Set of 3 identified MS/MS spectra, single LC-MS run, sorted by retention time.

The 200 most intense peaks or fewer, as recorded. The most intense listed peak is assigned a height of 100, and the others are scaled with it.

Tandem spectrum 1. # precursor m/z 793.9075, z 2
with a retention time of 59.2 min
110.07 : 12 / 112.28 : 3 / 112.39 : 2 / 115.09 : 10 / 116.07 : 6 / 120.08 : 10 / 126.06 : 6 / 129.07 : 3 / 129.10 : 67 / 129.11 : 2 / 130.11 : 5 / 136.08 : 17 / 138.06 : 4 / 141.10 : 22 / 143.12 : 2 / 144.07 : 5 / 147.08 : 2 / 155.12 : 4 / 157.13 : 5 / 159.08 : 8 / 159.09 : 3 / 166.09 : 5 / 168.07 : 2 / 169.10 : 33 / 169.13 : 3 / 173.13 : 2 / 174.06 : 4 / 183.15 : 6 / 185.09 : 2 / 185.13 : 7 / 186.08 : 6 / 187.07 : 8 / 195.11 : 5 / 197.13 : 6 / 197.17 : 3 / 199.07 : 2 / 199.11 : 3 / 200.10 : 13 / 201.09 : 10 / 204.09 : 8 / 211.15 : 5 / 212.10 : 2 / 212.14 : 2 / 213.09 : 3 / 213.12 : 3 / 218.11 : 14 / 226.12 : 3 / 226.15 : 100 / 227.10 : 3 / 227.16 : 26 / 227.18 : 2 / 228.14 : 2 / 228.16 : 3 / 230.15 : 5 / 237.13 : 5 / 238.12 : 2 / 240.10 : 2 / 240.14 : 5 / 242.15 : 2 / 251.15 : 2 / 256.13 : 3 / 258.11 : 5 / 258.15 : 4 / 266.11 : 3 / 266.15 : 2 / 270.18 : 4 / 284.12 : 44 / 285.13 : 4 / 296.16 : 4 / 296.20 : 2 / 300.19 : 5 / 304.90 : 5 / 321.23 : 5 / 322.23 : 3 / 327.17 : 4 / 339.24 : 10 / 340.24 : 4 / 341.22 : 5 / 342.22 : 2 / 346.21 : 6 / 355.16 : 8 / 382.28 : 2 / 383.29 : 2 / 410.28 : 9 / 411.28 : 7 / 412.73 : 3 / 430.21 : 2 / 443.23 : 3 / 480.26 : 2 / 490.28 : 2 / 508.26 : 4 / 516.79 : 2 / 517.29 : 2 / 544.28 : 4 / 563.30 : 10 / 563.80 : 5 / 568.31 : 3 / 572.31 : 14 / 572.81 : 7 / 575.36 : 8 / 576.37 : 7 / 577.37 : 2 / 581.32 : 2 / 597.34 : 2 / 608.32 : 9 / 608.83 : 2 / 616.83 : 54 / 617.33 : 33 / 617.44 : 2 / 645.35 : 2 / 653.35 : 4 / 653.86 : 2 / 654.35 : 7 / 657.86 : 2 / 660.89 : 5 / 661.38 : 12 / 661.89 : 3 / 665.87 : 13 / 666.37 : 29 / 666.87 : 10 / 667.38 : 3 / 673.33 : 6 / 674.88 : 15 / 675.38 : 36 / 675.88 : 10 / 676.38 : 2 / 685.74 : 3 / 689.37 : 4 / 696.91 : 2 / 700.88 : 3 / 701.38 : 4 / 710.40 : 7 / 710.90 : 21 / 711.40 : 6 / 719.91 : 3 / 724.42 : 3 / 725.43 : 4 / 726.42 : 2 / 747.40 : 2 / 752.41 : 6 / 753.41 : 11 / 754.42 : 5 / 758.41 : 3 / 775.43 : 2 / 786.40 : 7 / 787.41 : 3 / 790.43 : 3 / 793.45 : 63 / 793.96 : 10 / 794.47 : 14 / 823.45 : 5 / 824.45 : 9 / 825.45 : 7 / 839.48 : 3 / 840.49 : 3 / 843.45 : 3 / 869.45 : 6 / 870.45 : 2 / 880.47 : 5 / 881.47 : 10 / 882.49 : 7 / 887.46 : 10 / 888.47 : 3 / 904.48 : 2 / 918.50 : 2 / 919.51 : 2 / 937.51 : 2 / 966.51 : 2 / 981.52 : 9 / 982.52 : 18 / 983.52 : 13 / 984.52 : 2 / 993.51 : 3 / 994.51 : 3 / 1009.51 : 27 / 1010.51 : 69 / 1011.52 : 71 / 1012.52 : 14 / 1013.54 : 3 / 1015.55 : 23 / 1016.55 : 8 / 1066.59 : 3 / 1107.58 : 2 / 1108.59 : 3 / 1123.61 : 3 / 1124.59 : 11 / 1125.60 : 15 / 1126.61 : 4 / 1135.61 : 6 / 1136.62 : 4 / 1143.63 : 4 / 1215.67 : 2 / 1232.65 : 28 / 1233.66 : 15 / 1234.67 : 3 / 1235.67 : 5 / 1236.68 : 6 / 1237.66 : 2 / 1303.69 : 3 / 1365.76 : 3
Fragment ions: 218.11 [y2] | 346.21 [y3] | 689.37 [y6] | 790.43 [y7] | 937.51 [y8] | 1135.61 [y10] | 568.31 [y10 2+] | 1232.65 [y11] | 616.83 [y11 2+] | 1303.69 [y12] | 700.88 [y13 2+] | 187.07 [b2] | 284.12 [b3] | 355.16 [b4] | 200.10 [y2-H2O] | 201.09 [y2-NH3] | 608.32 [y11-NH3 2+] | 266.11 [b3-H2O] | 159.08 [a2] | 256.13 [a3] | 120.08 [immonium F] | 285.13 [b3 M+1] | 617.33 [y11 2+ M+1] | 701.38 [y13 2+ M+1] | 1136.62 [y10 M+1] | 1233.66 [y11 M+1] | 1234.67 [y11 M+2]
Call: DAPAPPTFTELTKQA
Posterior probability: 0.99
Mods: none
Matched intensity: 18%
Cleavages seen: 9 of 14
Precursor neutral mass: 1585.800 Da
Order taken from the database: D1-A2, P6-T7, E10-T12, Q14-A15
Likely also present: RGLYYVAGEPKLAF (2+, m/z 792.43): 166.09 [y1] | 490.28 [b4] | 575.36 [y5] | 752.41 [b6] | 823.45 [b7] | 880.47 [b8] | 1009.51 [b9]

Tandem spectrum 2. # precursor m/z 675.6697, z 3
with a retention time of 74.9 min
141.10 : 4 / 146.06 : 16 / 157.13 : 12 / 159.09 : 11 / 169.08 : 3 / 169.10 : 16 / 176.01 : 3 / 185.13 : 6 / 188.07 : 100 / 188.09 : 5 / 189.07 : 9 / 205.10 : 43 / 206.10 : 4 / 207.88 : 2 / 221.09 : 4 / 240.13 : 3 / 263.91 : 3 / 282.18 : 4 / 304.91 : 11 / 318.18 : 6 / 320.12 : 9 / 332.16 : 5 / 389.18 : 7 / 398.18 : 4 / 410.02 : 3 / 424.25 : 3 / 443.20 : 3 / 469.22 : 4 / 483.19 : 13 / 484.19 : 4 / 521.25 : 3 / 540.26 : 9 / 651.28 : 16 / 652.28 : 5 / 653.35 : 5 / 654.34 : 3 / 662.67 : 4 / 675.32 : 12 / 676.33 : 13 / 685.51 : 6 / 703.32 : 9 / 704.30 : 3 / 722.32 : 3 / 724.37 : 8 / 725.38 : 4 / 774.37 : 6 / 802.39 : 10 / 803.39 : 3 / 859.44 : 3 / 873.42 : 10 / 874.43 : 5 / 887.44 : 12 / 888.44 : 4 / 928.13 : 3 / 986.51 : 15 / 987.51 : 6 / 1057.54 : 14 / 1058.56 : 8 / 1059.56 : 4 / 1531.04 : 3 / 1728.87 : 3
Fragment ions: 205.10 [y1] | 318.18 [y2] | 185.13 [b2] | 282.18 [b3] | 653.35 [b6] | 724.37 [b7] | 887.44 [b8] | 986.51 [b9] | 1057.54 [b10] | 157.13 [a2] | 859.44 [a8] | 240.13 [APA internal] | 320.12 [GFD internal] | 332.16 [PAY internal] | 389.18 [PAYG internal] | 398.18 [PYH internal] | 443.20 [YHAA internal] | 469.22 [PYHA internal] | 483.19 [YGFD internal] | 540.26 [PYHAA internal] | 651.28 [PAYGFD internal] | 703.32 [PYHAAY internal] | 159.09 [immonium W] | 206.10 [y1 M+1] | 484.19 [YGFD internal M+1] | 652.28 [PAYGFD internal M+1] | 725.38 [b7 M+1] | 888.44 [b8 M+1] | 987.51 [b9 M+1]
Call: ALPYHAAYVAPAYGFDLW
Posterior probability: 0.99
Mods: none
Matched intensity: 47%
Cleavages seen: 9 of 17
Precursor neutral mass: 2023.987 Da
Order taken from the database: A1-L2, Y4-A6, P11-D16

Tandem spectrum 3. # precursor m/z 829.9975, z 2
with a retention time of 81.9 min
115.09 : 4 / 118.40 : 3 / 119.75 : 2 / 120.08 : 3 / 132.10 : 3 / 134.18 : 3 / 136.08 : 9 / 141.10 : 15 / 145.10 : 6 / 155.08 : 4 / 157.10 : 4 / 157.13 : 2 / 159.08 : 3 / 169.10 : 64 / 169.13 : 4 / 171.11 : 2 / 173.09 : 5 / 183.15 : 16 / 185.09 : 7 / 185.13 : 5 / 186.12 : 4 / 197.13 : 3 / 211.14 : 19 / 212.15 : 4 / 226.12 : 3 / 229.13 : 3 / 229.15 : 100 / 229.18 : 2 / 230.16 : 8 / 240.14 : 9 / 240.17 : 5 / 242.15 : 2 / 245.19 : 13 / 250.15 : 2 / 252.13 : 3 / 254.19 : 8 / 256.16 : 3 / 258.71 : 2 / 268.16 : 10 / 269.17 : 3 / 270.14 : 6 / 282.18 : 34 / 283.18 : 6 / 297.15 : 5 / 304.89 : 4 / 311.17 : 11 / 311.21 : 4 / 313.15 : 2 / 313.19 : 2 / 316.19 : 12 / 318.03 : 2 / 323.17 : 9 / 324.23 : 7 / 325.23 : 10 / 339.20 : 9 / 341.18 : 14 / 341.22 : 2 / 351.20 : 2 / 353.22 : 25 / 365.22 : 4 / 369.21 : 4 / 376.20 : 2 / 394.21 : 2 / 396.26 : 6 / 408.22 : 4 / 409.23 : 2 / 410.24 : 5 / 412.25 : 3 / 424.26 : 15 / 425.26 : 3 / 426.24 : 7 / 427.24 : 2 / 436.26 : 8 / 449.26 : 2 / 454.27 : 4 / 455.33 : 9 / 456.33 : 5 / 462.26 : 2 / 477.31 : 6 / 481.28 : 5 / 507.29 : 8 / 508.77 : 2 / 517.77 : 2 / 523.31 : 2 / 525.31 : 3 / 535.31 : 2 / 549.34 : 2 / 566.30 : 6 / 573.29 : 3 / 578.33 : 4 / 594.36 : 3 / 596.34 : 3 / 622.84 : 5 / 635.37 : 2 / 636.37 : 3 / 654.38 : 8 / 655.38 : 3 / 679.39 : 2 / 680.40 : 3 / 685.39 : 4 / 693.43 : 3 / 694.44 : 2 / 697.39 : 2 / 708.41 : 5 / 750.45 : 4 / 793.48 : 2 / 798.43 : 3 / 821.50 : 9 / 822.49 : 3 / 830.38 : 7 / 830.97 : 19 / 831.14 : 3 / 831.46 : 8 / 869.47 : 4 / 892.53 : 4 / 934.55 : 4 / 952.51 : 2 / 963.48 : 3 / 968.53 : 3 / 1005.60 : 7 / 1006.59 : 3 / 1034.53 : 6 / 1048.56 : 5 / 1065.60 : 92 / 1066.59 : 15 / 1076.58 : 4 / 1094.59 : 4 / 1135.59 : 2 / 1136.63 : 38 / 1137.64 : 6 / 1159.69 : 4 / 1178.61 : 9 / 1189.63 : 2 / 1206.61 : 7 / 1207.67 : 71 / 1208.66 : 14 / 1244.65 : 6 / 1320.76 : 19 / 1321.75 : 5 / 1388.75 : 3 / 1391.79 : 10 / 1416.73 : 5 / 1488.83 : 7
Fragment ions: 132.10 [y1] | 229.15 [y2] | 316.19 [y3] | 654.38 [y7] | 185.13 [b2] | 256.16 [b3] | 313.19 [b4] | 410.24 [b5] | 481.28 [b6] | 594.36 [b7] | 708.41 [b9] | 821.50 [b10] | 1005.60 [b12] | 1159.69 [b14] | 211.14 [y2-H2O] | 369.21 [y4-H2O] | 636.37 [y7-H2O] | 157.13 [a2] | 212.15 [y2-H2O M+1] | 230.16 [y2 M+1] | 655.38 [y7 M+1] | 1006.59 [b12 M+1]
Call: LAAGPALGGILAPGIASPL
Posterior probability: 0.98
Mods: none
Matched intensity: 19%
Cleavages seen: 13 of 18
Precursor neutral mass: 1657.980 Da
Order taken from the database: L1-A2, L11-A12, P13-G14, I15-A16

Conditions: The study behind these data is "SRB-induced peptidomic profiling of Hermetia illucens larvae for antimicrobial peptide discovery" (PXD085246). Biological source: Hermetia illucens. Conditions of this sample: material: whole larvae; time: fifth-instar larvae, 24 h after challenge; treatment: untreated control; extract: 8 M urea lysate, ultrafiltration filtrate (peptides). Digestion: none; peptides measured without protease treatment. Fragmentation was carried out by HCD, with Q Exactive HF-X as the instrument.